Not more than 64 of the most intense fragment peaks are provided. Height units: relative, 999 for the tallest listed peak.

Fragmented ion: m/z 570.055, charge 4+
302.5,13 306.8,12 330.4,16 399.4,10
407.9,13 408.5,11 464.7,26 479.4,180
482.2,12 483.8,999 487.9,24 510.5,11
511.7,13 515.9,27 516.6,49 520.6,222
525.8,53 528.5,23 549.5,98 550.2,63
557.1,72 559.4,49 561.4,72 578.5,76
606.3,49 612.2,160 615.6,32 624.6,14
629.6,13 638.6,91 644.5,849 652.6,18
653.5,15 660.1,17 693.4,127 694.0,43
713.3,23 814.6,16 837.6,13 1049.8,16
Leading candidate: EAFPTGTLHLIGLLSDGGVHSR (near certain)
Intensity explained: 17%
Cleavages seen: 5 of 21
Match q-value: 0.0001
Order not shown by the fragments: E1-A2, F3-L8, H9-I11, L13-D16, G17-R22
Fragment annotation: 487.9 y_14^3; 520.6 y_10^2; 549.5 y_11^2; 612.2 y_6; 693.4 y_20^3

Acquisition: Organism(s): Selaginella moellendorffii. Experimental condition: run type: fraction series; material: green tissue; extract: native protein extract, size exclusion chromatography; fraction: SEC fraction 26. Cleavage enzyme: trypsin. For these measurements the instrument was Orbitrap Fusion Lumos. Low-resolution MS/MS; allow 0.5 m/z on fragment masses.